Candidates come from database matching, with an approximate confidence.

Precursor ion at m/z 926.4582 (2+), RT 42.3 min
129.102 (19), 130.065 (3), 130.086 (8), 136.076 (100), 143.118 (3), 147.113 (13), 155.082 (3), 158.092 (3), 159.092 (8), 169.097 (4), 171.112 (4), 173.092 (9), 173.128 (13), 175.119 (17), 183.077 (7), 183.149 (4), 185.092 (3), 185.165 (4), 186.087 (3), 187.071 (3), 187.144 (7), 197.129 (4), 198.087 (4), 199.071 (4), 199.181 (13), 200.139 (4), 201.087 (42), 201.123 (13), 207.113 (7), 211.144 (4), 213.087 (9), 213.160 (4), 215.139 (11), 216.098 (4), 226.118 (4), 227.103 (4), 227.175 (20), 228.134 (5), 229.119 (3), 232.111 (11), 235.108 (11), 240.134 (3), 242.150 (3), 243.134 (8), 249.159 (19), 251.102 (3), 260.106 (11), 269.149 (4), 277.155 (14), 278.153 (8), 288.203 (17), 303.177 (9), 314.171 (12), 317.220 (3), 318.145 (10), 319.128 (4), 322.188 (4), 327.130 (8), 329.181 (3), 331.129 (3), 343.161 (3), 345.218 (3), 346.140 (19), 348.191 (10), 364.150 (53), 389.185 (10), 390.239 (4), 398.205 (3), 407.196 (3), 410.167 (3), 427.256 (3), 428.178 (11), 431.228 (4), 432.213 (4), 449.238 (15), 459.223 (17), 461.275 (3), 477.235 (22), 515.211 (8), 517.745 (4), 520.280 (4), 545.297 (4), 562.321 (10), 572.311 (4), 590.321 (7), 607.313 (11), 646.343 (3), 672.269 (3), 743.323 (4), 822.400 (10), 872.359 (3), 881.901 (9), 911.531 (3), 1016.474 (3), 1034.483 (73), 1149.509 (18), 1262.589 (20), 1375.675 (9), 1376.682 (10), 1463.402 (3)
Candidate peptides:
  EAYLLLDPDNTSLEMK 0.99
Modifications: none
Elemental formula: C81H130N18O29S
Calculated mass: 1850.8972 Da
Intensity explained: 74%
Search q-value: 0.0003
Order not shown by the fragments: E1-A2, P8-D9, N10-T11
Annotation:
m/z 129.102: y1-H2O
m/z 130.086: y1-NH3
m/z 136.076: imm Y
m/z 147.113: y1
m/z 173.092: a2
m/z 173.128: internal SL-CO
m/z 183.077: b2-H2O
m/z 185.092: internal DP-CO
m/z 198.087: internal NT-H2O
m/z 199.181: internal LL-CO
m/z 201.087: b2
m/z 201.123: internal SL
m/z 207.113: internal AY-CO
m/z 213.087: internal DP
m/z 215.139: internal LE-CO
m/z 216.098: internal NT
m/z 227.175: internal LL
m/z 229.119: internal LD
m/z 235.108: internal AY
m/z 243.134: internal LE
m/z 249.159: internal YL-CO
m/z 277.155: internal YL
m/z 278.153: y2
m/z 327.130: internal PDN
m/z 346.140: b3-H2O
m/z 348.191: internal AYL
m/z 364.150: b3
m/z 389.185: y3-H2O
m/z 390.239: internal YLL
m/z 407.196: y3
m/z 428.178: internal PDNT
m/z 449.238: a4
m/z 459.223: b4-H2O
m/z 461.275: internal AYLL
m/z 477.235: b4
m/z 515.211: internal PDNTS
m/z 517.745: y9 2+
m/z 520.280: y4
m/z 562.321: a5
m/z 572.311: b5-H2O
m/z 590.321: b5
m/z 607.313: y5
m/z 822.400: y7
m/z 1016.474: y9-H2O
m/z 1034.483: y9
m/z 1149.509: y10
m/z 1262.589: y11
m/z 1375.675: y12
m/z 1376.682: y12 isotope

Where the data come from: The sample was digested using trypsin. Acquired on Q Exactive with HCD.